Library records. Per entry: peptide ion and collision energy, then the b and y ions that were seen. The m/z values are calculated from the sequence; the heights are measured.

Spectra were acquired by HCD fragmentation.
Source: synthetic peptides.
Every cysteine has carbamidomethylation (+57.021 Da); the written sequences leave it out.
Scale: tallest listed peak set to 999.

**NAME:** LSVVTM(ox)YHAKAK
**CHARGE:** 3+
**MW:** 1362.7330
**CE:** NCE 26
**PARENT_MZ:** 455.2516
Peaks
pic 147.113 intensité 51 [y_1]
pic 201.123 intensité 317 [b_2]
pic 218.150 intensité 60 [y_2]
pic 277.674 intensité 4 [y_5^2]
pic 300.192 intensité 32 [b_3]
pic 346.245 intensité 27 [y_3]
pic 359.206 intensité 5 [y_6^2]
pic 399.260 intensité 10 [b_4]
pic 417.282 intensité 45 [y_4]
pic 432.723 intensité 38 [y_7^2]
pic 474.236 intensité 54 [b_8^2]
pic 483.247 intensité 471 [y_8^2]
pic 532.781 intensité 707 [y_9^2]
pic 554.341 intensité 36 [y_5]
pic 573.802 intensité 45 [b_10^2]
pic 582.316 intensité 927 [y_10^2]
pic 609.321 intensité 10 [b_11^2]
pic 625.832 intensité 999 [y_11^2]
pic 717.404 intensité 44 [y_6]
pic 864.440 intensité 27 [y_7]
pic 947.466 intensité 11 [b_8]
pic 965.487 intensité 78 [y_8]
pic 1064.556 intensité 23 [y_9]
END

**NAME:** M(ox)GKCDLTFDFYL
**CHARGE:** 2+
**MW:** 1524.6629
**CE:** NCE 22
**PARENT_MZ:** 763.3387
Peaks
pic 132.102 intensité 15 [y_1]
pic 205.064 intensité 4 [b_2]
pic 295.165 intensité 568 [y_2]
pic 333.159 intensité 17 [b_3]
pic 411.678 intensité 5 [b_7^2]
pic 442.234 intensité 88 [y_3]
pic 485.212 intensité 16 [b_8^2]
pic 493.190 intensité 17 [b_4]
pic 542.726 intensité 501 [b_9^2]
pic 557.261 intensité 48 [y_4]
pic 608.217 intensité 33 [b_5]
pic 616.260 intensité 999 [b_10^2]
pic 697.791 intensité 690 [b_11^2]
pic 704.329 intensité 62 [y_5]
pic 721.301 intensité 128 [b_6]
pic 805.377 intensité 56 [y_6]
pic 822.348 intensité 125 [b_7]
pic 918.461 intensité 5 [y_7]
pic 969.417 intensité 122 [b_8]
pic 1084.444 intensité 202 [b_9]
pic 1193.518 intensité 3 [y_9]
pic 1231.512 intensité 421 [b_10]
pic 1394.576 intensité 22 [b_11]
END

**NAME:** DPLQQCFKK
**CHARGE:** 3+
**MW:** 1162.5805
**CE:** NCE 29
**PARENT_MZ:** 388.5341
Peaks
pic 147.113 intensité 999 [y_1]
pic 213.087 intensité 134 [b_2]
pic 275.208 intensité 148 [y_2]
pic 326.171 intensité 33 [b_3]
pic 419.716 intensité 223 [y_6^2]
pic 422.276 intensité 72 [y_3]
pic 476.258 intensité 291 [y_7^2]
pic 524.784 intensité 121 [y_8^2]
pic 582.307 intensité 99 [y_4]
pic 710.365 intensité 132 [y_5]
pic 838.424 intensité 52 [y_6]
END

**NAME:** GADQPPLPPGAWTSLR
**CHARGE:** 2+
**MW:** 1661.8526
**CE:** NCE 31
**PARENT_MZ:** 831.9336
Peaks
pic 129.066 intensité 28 [b_2]
pic 175.119 intensité 22 [y_1]
pic 244.093 intensité 169 [b_3]
pic 288.203 intensité 5 [y_2]
pic 372.151 intensité 37 [b_4]
pic 375.235 intensité 13 [y_3]
pic 444.240 intensité 5 [y_8^2]
pic 469.204 intensité 48 [b_5]
pic 476.283 intensité 17 [y_4]
pic 492.767 intensité 221 [y_9^2]
pic 549.309 intensité 6 [y_10^2]
pic 597.835 intensité 16 [y_11^2]
pic 646.362 intensité 999 [y_12^2]
pic 662.362 intensité 18 [y_5]
pic 679.341 intensité 72 [b_7]
pic 733.399 intensité 6 [y_6]
pic 790.421 intensité 18 [y_7]
pic 887.473 intensité 85 [y_8]
pic 984.526 intensité 715 [y_9]
pic 1097.610 intensité 43 [y_10]
pic 1194.663 intensité 322 [y_11]
pic 1291.716 intensité 264 [y_12]
END

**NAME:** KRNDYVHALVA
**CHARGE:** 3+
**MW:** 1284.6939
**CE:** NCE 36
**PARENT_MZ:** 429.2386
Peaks
pic 189.123 intensité 81 [y_2]
pic 257.640 intensité 17 [b_4^2]
pic 285.203 intensité 6 [b_2]
pic 339.172 intensité 18 [b_5^2]
pic 388.706 intensité 44 [b_6^2]
pic 399.246 intensité 5 [b_3]
pic 444.235 intensité 40 [y_8^2]
pic 457.236 intensité 999 [b_7^2]
pic 492.754 intensité 632 [b_8^2]
pic 514.273 intensité 72 [b_4]
pic 549.296 intensité 53 [b_9^2]
pic 677.337 intensité 68 [b_5]
pic 776.405 intensité 177 [b_6]
pic 913.464 intensité 11 [b_7]
pic 984.501 intensité 8 [b_8]
END

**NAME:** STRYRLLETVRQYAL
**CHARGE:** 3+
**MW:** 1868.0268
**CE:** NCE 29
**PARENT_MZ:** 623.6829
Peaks
pic 132.102 intensité 999 [y_1]
pic 189.087 intensité 183 [b_2]
pic 203.139 intensité 463 [y_2]
pic 332.680 intensité 449 [b_5^2]
pic 445.764 intensité 199 [b_7^2]
pic 510.285 intensité 510 [b_8^2]
pic 610.343 intensité 209 [b_10^2]
pic 688.394 intensité 270 [b_11^2]
pic 749.430 intensité 196 [y_6]
pic 762.930 intensité 271 [y_12^2]
pic 850.478 intensité 461 [y_7]
pic 979.521 intensité 231 [y_8]
END

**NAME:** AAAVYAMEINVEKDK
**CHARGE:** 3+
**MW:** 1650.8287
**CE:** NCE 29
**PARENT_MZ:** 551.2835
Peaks
pic 143.081 intensité 618 [b_2]
pic 147.113 intensité 220 [y_1]
pic 214.119 intensité 443 [b_3]
pic 262.140 intensité 55 [y_2]
pic 313.187 intensité 56 [b_4]
pic 390.235 intensité 102 [y_3]
pic 519.277 intensité 175 [y_4]
pic 553.282 intensité 308 [y_9^2]
pic 588.800 intensité 528 [y_10^2]
pic 618.346 intensité 109 [y_5]
pic 670.332 intensité 999 [y_11^2]
pic 719.866 intensité 382 [y_12^2]
pic 732.389 intensité 339 [y_6]
pic 755.385 intensité 576 [y_13^2]
pic 790.903 intensité 51 [y_14^2]
pic 845.473 intensité 287 [y_7]
pic 974.515 intensité 266 [y_8]
pic 1105.556 intensité 327 [y_9]
pic 1176.593 intensité 244 [y_10]
pic 1339.656 intensité 52 [y_11]
END

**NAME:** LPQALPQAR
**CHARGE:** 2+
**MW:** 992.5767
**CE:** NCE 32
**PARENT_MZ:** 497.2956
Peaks
pic 175.119 intensité 163 [y_1]
pic 211.144 intensité 127 [b_2]
pic 236.137 intensité 62 [y_4^2]
pic 246.156 intensité 18 [y_2]
pic 339.203 intensité 47 [b_3]
pic 374.215 intensité 18 [y_3]
pic 392.227 intensité 47 [y_7^2]
pic 410.240 intensité 169 [b_4]
pic 440.754 intensité 999 [y_8^2]
pic 471.267 intensité 470 [y_4]
pic 523.324 intensité 27 [b_5]
pic 584.352 intensité 143 [y_5]
pic 655.389 intensité 404 [y_6]
pic 783.447 intensité 253 [y_7]
pic 880.500 intensité 42 [y_8]
END

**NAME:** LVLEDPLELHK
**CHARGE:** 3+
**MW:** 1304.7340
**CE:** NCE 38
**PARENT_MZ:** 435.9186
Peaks
pic 147.113 intensité 265 [y_1]
pic 213.160 intensité 566 [b_2]
pic 284.172 intensité 999 [y_2]
pic 326.244 intensité 56 [b_3]
pic 368.721 intensité 262 [y_6^2]
pic 397.256 intensité 377 [y_3]
pic 426.235 intensité 38 [y_7^2]
pic 526.298 intensité 366 [y_4]
pic 547.298 intensité 43 [y_9^2]
pic 570.313 intensité 39 [b_5]
pic 639.382 intensité 271 [y_5]
pic 736.435 intensité 818 [y_6]
pic 851.462 intensité 288 [y_7]
pic 980.505 intensité 119 [y_8]
END

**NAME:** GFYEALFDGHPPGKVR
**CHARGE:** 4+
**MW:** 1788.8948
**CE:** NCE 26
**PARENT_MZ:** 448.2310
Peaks
pic 175.119 intensité 29 [y_1]
pic 205.097 intensité 106 [b_2]
pic 274.187 intensité 6 [y_2]
pic 278.682 intensité 5 [y_5^2]
pic 283.168 intensité 4 [y_8^3]
pic 321.510 intensité 12 [y_9^3]
pic 327.208 intensité 188 [y_6^2]
pic 368.160 intensité 52 [b_3]
pic 370.533 intensité 116 [y_10^3]
pic 395.738 intensité 50 [y_7^2]
pic 408.228 intensité 34 [y_11^3]
pic 424.248 intensité 206 [y_8^2]
pic 431.907 intensité 15 [y_12^3]
pic 459.304 intensité 5 [y_4]
pic 481.762 intensité 559 [y_9^2]
pic 497.203 intensité 40 [b_4]
pic 529.276 intensité 41 [y_14^3]
pic 555.296 intensité 999 [y_10^2]
pic 556.357 intensité 53 [y_5]
pic 568.240 intensité 84 [b_5]
pic 611.838 intensité 302 [y_11^2]
pic 647.357 intensité 737 [y_12^2]
pic 653.409 intensité 722 [y_6]
pic 681.324 intensité 33 [b_6]
pic 711.878 intensité 149 [y_13^2]
pic 790.468 intensité 5 [y_7]
pic 847.490 intensité 23 [y_8]
pic 962.517 intensité 14 [y_9]
pic 1109.585 intensité 5 [y_10]
END